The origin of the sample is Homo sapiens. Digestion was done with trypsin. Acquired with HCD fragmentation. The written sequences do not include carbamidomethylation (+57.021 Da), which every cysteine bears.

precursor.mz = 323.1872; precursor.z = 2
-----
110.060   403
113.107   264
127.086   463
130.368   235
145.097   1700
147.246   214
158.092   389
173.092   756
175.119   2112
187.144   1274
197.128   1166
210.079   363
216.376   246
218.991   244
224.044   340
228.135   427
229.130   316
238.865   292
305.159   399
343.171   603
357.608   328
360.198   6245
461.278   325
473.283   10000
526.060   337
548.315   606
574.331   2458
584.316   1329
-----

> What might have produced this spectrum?
ATLNAR
How sure: probable

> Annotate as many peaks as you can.
| m/z | ion |
|---|---|
| 145.097 | a2 |
| 158.092 | y1-NH3 |
| 173.092 | b2 |
| 175.119 | y1 |
| 228.135 | int LN |
| 229.130 | y2-NH3 |
| 343.171 | y3-NH3 |
| 360.198 | y3 |
| 473.283 | y4 |
| 574.331 | y5 |